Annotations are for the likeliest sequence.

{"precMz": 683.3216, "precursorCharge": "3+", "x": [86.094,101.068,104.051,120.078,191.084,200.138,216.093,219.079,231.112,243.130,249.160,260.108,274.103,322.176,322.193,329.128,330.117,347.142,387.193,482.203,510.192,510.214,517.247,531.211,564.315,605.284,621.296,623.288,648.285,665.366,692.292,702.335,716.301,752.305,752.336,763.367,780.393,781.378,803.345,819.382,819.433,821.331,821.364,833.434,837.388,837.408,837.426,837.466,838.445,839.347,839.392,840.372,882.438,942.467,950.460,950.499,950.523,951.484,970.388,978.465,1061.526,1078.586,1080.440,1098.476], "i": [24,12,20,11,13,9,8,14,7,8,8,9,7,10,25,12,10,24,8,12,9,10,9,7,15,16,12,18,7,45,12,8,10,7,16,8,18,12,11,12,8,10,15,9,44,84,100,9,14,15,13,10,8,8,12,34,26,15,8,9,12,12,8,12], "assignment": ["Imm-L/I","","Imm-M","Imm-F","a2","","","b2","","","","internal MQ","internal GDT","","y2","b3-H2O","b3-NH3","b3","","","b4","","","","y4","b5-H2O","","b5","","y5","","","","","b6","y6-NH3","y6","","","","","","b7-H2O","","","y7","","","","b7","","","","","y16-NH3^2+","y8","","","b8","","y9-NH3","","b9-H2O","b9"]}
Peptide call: MSQYLESMQIGDTIEFR
Confidence: 99%
Other candidates: none found
PTMs: none; Calculated mass: 2046.9391 Da; Error: +1.9 ppm; Explained intensity: 51%; Bond coverage: 13 of 16; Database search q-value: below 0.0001; Protein: NADH-cytochrome b5 reductase 3 (CYB5R3, P00387); Taxon: Homo sapiens; Measured neutral mass: 2046.943 Da; Order not shown by the fragments: M1-S2, I14-E15, F16-R17

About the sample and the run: Source species: Homo sapiens. The proteins underwent trypsin digestion. Run on TripleTOF 5600.